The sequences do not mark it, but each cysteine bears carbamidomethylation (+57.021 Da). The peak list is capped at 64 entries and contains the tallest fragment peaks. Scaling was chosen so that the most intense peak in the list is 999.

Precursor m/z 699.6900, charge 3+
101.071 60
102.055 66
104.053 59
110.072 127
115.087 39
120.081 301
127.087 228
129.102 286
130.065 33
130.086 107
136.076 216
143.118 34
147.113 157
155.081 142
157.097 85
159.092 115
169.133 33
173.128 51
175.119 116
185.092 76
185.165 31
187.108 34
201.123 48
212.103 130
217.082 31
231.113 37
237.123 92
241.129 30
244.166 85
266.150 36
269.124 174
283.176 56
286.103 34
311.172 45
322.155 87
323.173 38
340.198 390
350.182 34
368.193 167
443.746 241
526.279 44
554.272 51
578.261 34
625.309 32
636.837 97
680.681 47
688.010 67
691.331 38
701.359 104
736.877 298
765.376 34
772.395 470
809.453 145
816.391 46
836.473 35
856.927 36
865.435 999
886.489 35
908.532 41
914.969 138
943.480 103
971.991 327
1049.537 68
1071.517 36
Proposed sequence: GPGGVWAAEAISDARENIQR (confidence 0.99)
Calculated monoisotopic mass: 2096.0399 Da; Matched intensity: 70%; Observed mass: 2096.048 Da
Ions assigned: 175.119 = y1, 886.489 = y7, 443.746 = y7²⁺, 636.837 = y11²⁺, 701.359 = y12²⁺, 736.877 = y13²⁺, 772.395 = y14²⁺, 865.435 = y15²⁺, 914.969 = y16²⁺, 943.480 = y17²⁺, 971.991 = y18²⁺, 680.681 = y19³⁺, 155.081 = b2, 212.103 = b3, 269.124 = b4, 368.193 = b5, 554.272 = b6, 625.309 = b7, 1071.517 = y9-NH3, 856.927 = y15-NH3²⁺, 350.182 = b5-H2O, 127.087 = a2, 241.129 = a4, 340.198 = a5, 526.279 = a6, 129.102 = int GV-CO, 157.097 = int GV, 173.128 = int IS-CO, 201.123 = int IS, 311.172 = int PGGV, 101.071 = imm Q, 102.055 = imm E, 159.092 = imm W

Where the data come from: Source species: Homo sapiens. Experimental condition: material: blood plasma; clinical group: obesity; extract: undepleted plasma digest. Fragmentation type: HCD.